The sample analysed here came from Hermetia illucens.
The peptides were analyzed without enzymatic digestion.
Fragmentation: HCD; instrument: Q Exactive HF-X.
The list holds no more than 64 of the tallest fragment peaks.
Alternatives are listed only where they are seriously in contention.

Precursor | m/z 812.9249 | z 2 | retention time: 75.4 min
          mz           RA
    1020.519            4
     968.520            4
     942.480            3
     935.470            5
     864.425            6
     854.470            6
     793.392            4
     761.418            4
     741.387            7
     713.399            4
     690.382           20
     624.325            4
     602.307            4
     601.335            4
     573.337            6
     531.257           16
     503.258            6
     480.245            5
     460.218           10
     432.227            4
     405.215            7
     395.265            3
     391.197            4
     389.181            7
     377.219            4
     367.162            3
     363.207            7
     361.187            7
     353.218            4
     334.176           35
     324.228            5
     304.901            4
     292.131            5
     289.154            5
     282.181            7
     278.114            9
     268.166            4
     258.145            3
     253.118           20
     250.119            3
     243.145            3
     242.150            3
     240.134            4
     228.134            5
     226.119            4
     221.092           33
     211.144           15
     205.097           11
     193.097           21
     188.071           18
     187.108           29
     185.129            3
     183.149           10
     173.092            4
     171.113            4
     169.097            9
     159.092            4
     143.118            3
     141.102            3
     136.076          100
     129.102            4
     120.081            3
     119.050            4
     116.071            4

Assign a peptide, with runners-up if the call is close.
GYLAPAGYAAPLLGGYA
Assignment confidence: secure
Also possible: nothing close

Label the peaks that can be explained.
m/z 136.076: immonium Y
m/z 141.102: int(AP-CO)
m/z 143.118: int(LG-CO)
m/z 169.097: int(AP)
m/z 171.113: int(LG)
m/z 183.149: int(PL-CO)
m/z 185.129: int(LA)
m/z 193.097: a2
m/z 211.144: int(PL)
m/z 221.092: b2
m/z 226.119: int(PAG)
m/z 228.134: int(LGG)
m/z 240.134: int(APA)
m/z 253.118: y2
m/z 278.114: int(GGY)
m/z 282.181: int(LAP)
m/z 292.131: y3-H2O
m/z 324.228: int(PLL)
m/z 334.176: b3
m/z 353.218: int(LAPA)
m/z 367.162: y4
m/z 377.219: a4
m/z 389.181: int(PAGY)
m/z 391.197: int(LGGY)
m/z 395.265: int(APLL)
m/z 405.215: b4
m/z 460.218: int(PAGYA)
m/z 480.245: y5
m/z 531.257: int(PAGYAA)
m/z 601.335: int(PLLGGY)
m/z 690.382: y7
m/z 761.418: y8
m/z 793.392: b8
m/z 864.425: b9
m/z 935.470: b10